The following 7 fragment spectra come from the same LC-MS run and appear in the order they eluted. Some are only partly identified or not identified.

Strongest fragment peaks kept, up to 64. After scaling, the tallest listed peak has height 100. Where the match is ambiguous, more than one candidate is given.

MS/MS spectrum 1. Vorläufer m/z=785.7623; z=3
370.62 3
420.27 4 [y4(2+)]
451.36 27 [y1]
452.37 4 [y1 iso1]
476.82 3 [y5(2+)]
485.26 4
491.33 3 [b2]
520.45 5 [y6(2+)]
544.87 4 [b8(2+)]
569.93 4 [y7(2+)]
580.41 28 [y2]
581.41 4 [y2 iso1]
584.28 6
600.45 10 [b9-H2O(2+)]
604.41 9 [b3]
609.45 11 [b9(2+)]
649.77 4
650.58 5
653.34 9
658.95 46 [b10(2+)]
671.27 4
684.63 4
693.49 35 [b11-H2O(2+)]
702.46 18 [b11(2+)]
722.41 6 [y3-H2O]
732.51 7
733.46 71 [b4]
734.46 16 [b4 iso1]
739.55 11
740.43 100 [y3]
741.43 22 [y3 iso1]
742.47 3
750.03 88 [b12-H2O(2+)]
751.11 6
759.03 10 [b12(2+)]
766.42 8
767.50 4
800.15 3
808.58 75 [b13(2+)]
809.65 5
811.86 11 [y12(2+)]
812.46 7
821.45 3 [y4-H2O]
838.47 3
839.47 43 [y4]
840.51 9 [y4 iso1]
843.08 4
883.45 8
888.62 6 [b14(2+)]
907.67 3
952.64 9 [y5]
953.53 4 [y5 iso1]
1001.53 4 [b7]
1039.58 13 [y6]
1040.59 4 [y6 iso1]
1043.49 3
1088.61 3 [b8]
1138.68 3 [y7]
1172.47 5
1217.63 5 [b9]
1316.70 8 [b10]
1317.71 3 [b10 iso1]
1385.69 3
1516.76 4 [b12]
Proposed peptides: {"(tmtpro)-SVLEPGNSEVSLVC(cam)EK(tmtpro)": "high, 99%"}
Calculated mass: 2354.2649 Da; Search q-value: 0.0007

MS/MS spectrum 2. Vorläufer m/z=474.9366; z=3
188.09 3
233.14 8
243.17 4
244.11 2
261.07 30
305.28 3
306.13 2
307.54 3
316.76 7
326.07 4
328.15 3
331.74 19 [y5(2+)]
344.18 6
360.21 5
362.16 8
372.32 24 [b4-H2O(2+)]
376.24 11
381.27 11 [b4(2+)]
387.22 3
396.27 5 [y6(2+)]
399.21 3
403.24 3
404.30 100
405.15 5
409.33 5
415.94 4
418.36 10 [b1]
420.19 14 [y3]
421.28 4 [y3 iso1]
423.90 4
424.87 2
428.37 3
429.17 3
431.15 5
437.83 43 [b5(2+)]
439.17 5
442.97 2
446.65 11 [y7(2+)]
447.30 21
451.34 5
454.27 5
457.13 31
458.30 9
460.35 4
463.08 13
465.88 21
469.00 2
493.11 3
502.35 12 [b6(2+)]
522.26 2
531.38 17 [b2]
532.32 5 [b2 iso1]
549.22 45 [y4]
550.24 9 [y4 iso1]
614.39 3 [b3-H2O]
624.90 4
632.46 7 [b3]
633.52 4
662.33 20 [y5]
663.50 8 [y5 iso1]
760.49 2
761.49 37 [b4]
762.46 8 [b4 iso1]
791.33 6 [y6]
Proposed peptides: {"(tmtpro)-LITEIENMR": "high, 98%"}
Calculated mass: 1421.7873 Da; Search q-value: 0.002

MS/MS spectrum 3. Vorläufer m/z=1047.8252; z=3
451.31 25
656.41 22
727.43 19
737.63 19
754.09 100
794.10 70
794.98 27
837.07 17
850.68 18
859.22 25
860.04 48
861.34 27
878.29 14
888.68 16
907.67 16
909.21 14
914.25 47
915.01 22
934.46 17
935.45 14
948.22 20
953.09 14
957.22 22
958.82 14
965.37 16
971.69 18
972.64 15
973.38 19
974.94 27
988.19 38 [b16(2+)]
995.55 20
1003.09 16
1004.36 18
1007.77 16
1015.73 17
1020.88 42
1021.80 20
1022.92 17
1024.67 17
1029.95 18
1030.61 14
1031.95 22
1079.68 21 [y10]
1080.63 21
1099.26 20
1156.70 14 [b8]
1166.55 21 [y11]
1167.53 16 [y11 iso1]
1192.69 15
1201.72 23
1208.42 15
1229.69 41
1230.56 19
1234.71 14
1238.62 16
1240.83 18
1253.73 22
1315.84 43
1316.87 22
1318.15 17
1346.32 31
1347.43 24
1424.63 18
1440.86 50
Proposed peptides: {"(tmtpro)-MMSTESANSFTLIGEASDGGTMENLSR as its M+1 isotope": "low, 40%", "(tmtpro)-MMSTESANSFTLIGEASDGGTMEN(deam)LSR": "very low, 15%", "(tmtpro)-EYLRSAYTEAGATESQDSSMEQIDR": "very low, 5%"}

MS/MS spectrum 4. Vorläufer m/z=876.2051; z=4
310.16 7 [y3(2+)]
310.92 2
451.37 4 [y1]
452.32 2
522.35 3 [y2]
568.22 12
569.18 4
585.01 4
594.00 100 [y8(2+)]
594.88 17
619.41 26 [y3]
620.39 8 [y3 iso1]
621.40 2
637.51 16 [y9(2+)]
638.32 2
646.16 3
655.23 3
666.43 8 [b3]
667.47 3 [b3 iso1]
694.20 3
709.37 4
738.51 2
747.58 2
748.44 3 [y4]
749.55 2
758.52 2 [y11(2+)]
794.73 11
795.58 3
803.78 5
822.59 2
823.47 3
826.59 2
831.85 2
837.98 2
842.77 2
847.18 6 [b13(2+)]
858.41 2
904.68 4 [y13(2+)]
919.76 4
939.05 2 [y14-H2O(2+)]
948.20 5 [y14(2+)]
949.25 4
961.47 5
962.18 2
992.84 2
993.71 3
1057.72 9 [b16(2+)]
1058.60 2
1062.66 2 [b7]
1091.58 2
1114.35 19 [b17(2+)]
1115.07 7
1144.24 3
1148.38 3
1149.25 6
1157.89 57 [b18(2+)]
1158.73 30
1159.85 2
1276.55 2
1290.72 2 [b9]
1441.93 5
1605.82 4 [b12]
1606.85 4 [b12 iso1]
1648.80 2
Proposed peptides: {"(tmtpro)-FTLPGEIDIDSISYEELSPPDEEPAK(tmtpro) as its M+2 isotope": "high, 99%"}
Calculated mass: 3498.7791 Da; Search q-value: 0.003

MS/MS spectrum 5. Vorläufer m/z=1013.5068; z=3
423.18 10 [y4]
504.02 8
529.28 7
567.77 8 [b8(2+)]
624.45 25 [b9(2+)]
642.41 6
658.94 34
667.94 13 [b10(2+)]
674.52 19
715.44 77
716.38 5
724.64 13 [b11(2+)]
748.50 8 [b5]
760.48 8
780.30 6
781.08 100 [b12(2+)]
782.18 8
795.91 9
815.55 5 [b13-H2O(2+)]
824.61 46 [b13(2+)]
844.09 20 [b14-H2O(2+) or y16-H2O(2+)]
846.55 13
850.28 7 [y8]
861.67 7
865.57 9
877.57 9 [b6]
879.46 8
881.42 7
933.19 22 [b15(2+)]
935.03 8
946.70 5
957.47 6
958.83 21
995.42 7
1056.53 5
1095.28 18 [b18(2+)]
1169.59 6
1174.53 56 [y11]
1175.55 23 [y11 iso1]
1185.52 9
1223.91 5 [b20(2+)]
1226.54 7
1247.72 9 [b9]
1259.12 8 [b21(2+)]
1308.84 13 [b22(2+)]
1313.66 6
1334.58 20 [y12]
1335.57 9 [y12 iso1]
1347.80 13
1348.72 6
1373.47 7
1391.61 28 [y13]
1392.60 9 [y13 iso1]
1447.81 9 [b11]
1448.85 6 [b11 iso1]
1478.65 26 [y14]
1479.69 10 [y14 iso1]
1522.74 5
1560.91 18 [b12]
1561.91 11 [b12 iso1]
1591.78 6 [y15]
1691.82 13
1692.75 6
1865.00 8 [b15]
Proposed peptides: {"(tmtpro)-GSLSVEEQLSLISGC(cam)PNIQEAVEGAM(ox)": "fairly high, 90%"}
Calculated mass: 3037.4909 Da; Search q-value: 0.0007

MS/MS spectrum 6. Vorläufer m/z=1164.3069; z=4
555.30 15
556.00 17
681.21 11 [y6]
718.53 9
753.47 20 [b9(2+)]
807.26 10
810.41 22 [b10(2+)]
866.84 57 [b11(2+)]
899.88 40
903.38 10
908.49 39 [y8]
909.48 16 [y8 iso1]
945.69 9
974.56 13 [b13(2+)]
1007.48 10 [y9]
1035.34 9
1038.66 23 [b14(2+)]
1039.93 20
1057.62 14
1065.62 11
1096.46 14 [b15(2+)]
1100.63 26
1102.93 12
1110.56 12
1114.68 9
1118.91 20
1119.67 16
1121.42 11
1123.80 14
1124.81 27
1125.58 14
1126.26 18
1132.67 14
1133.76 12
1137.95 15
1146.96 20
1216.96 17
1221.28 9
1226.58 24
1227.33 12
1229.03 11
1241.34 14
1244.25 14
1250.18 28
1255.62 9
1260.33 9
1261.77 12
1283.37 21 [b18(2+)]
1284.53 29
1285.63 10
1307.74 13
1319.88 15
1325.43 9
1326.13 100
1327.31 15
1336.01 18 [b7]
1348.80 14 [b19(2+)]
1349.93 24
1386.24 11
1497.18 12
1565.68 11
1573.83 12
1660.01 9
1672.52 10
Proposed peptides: {"(tmtpro)-TASIK(tmtpro)PEVALLDTQDMENMSDDDGWEFVNLGDQQSF": "fairly high, 90%"}
Calculated mass: 4653.2024 Da; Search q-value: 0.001

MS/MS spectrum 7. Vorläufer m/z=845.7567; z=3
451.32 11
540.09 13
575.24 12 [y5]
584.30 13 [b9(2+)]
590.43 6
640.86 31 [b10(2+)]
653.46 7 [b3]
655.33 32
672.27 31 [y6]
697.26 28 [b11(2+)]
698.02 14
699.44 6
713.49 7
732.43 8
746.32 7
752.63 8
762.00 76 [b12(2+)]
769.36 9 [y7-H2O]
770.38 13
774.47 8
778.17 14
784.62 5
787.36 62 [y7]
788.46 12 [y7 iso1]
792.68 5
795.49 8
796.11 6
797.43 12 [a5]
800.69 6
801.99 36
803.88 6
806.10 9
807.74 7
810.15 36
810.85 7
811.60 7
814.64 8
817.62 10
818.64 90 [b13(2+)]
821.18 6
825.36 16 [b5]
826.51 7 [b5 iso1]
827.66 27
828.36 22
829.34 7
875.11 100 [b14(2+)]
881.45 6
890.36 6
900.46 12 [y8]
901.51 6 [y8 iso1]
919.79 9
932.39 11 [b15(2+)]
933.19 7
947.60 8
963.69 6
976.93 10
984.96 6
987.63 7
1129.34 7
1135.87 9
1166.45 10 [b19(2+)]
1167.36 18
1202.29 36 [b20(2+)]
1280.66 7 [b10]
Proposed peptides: {"(tmtpro)-GYQGDPSSALLELLDPEQNAN": "fairly high, 90%"}
Calculated mass: 2534.2461 Da; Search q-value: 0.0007

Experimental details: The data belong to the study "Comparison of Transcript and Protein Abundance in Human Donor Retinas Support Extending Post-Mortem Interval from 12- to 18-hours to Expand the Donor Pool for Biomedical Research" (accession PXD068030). The biological source of the sample is Homo sapiens. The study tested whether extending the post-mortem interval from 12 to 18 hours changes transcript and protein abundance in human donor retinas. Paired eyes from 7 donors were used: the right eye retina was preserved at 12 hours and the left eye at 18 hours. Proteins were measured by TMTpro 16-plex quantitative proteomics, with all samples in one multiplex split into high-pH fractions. Recorded for this sample: material: retina (macular punch inferior to fovea); mixed in multiplex: post-mortem interval 12 h and 18 h, 7 donors; fraction: high pH fraction 23% acetonitrile. enzyme=trypsin. Instrument: Orbitrap Eclipse; fragmentation: CID. Low-resolution MS/MS; allow 0.5 m/z on fragment masses.